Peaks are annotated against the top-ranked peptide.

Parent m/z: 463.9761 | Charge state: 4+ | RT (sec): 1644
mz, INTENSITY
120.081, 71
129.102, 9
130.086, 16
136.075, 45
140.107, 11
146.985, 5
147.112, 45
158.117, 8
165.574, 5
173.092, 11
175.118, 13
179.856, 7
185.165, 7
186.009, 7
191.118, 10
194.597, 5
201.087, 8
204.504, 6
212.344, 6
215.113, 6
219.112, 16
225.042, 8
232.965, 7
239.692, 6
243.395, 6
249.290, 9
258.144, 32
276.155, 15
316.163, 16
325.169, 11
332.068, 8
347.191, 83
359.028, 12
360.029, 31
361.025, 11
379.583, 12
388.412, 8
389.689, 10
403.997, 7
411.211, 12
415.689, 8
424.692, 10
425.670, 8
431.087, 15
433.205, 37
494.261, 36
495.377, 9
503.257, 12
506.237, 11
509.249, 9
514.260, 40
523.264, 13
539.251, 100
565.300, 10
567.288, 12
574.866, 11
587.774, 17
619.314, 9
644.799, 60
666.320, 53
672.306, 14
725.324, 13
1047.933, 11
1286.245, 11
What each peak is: 539.25 is b8^2 | 347.19 is y3 | 120.08 is immonium F | 644.80 is b10^2 | 136.08 is immonium Y | 147.11 is y1 | 514.26 is b4 | 494.26 is y4 | 258.14 is y2-18 | 587.77 is b9^2 | 130.09 is y1-17 | 219.11 is internal-AF | 276.16 is y2 | 173.09 is internal-AE-28 | 191.12 is internal-AF-28 | 565.30 is y5 | 129.10 is y1-18 | 201.09 is internal-AE
Rank 1: LRDEYERDPNAFAEK (99%)
Modifications: none
Elemental formula: C80H121N23O28
Calculated mass: 1851.8751 Da
Mass error: +0.1 ppm
Bonds covered: 8 of 14
Measured neutral mass: 1851.875 Da

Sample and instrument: Sampled organism(s): Candidatus Thiodictyon syntrophicum str. Cad16. Conditions of this sample: strain: Cad16T; genome: GCA_002813775.1; material: cells from in situ dialysis bag culture; medium: autotrophic Pfennig's medium II; setting: Lake Cadagno chemocline, in situ. Proteins were cut into peptides with trypsin. Recorded with HCD fragmentation (instrument: Q Exactive).